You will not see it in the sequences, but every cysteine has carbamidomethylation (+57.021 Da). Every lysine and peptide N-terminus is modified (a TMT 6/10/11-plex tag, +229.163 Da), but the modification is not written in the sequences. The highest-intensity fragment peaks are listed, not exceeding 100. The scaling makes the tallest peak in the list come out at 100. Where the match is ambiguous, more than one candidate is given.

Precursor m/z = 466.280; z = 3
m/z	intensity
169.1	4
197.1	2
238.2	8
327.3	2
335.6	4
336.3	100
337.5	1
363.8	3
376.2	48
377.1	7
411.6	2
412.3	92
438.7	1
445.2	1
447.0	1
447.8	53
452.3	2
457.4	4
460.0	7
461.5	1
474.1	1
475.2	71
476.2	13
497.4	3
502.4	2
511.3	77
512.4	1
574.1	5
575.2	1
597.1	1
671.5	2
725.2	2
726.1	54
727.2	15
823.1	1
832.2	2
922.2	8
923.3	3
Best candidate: FYGEPVVK
Conf.: very high, 99%
Competing matches: none
Mods: only the fixed ones
Molecular formula: C62[13C]8H107N11[15N]2O16
Matched intensity: 82%
Bond coverage: 4 of 7
Observed mass: 1395.818 Da
Order taken from the database: F1-E4
Peak labels: 376.2: y_1+; 475.2: y_2+; 238.2: y_2++; 574.1: y_3+; 671.5: y_4+; 336.3: y_4++; 726.1: b_4+; 363.8: b_4++; 412.3: b_5++; 922.2: b_6+; 511.3: b_7++; 476.2: y_2+ isotope; 575.2: y_3+ isotope; 727.2: b_4+ isotope; 923.3: b_6+ isotope

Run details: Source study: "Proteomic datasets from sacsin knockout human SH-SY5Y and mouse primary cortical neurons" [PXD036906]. Taxonomy: Mus musculus. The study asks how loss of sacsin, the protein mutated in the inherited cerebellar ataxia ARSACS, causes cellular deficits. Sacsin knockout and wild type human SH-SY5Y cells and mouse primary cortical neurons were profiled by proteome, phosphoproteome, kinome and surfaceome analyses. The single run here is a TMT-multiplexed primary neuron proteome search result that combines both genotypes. Protease used: trypsin. Fragmented by CID. Fragments were measured at unit resolution, so match them within 0.5 m/z.